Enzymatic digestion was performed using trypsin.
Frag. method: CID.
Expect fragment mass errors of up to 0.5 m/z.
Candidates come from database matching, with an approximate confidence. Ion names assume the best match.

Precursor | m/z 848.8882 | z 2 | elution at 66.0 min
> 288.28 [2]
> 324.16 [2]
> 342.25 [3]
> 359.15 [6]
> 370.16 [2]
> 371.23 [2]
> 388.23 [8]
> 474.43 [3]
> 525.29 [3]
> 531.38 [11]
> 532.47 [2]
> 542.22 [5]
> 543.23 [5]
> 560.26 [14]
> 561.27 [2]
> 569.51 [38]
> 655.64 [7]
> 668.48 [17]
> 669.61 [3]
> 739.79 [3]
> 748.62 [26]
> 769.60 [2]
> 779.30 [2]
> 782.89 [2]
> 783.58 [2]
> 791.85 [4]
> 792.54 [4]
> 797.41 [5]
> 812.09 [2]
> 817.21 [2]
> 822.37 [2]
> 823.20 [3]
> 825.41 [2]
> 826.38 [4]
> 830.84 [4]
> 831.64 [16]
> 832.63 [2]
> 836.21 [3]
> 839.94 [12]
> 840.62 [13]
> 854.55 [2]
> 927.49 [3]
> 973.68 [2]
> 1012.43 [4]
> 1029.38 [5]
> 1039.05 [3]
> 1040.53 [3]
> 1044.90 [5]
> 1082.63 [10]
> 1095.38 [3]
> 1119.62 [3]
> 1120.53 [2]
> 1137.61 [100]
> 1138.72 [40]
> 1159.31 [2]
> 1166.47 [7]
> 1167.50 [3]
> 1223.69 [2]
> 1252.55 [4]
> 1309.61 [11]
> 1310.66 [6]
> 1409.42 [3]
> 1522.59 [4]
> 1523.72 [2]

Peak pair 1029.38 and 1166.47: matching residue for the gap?
The gap comes to 137.09. The residue that fits is histidine (H), residue mass 137.06.

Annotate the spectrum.
288.28 y2 +LR; 474.43 y3 +W; 531.38 y4 +G; 668.48 y5 +H; 797.41 y6 +E; 854.55 y7 +G; 1040.53 y8 +W; 1137.61 y9 +P; 569.51 y9 2+; 1252.55 y10 +D; 1309.61 y11 +G; 748.62 y12 2+ +W; 791.85 y13 2+ +S; 388.23 b3 +NSW; 560.26 b5 +GD; 1029.38 b9; 1166.47 b10 +H; 1522.59 b13 +GWL; 1119.62 y9-H2O; 370.16 b3-H2O; 371.23 b3-NH3; 542.22 b5-H2O; 825.41 b7-H2O; 826.38 b7-NH3; 1012.43 b9-NH3; 839.94 p-H2O 2+; 840.62 p-NH3 2+; 532.47 y4 13C; 561.27 b5 13C; 669.61 y5 13C; 1138.72 y9 13C; 1167.50 b10 13C; 1310.66 y11 13C; 1523.72 b13 13C

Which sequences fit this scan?
NSWGDPWGEHGWLR - very high